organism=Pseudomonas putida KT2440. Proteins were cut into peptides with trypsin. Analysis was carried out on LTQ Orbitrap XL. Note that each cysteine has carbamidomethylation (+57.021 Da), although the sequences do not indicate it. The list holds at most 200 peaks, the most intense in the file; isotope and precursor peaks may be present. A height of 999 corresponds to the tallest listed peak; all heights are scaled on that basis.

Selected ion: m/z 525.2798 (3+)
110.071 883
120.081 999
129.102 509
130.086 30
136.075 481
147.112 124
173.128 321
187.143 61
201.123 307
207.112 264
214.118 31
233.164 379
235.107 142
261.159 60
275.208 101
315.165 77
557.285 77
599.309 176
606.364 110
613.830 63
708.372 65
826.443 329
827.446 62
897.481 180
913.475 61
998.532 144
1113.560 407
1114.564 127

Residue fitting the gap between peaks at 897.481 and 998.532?
The gap amounts to 101.051; the matching residue is threonine (T) at residue mass 101.048.

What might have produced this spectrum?
LSFIDTAGYTMVKK (firm, 99%)

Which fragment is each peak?
120.081 [imm F]; 129.102 [y1-H2O]; 136.075 [imm Y]; 1113.560 [y10]; 233.164 [int(FI-CO)]; 826.443 [y7]; 173.128 [a2]; 201.123 [b2]; 207.112 [int(SF-CO)]; 897.481 [y8]; 998.532 [y9]; 235.107 [int(SF)]; 1114.564 [y10 M+1]; 147.112 [y1]; 606.364 [y5]; 275.208 [y2]; 557.285 [y10++]; 613.830 [y11++]; 827.446 [y7 M+1]; 261.159 [int(FI)]; 130.086 [y1-NH3]

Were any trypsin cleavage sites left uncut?
1; cleavage was missed after K13.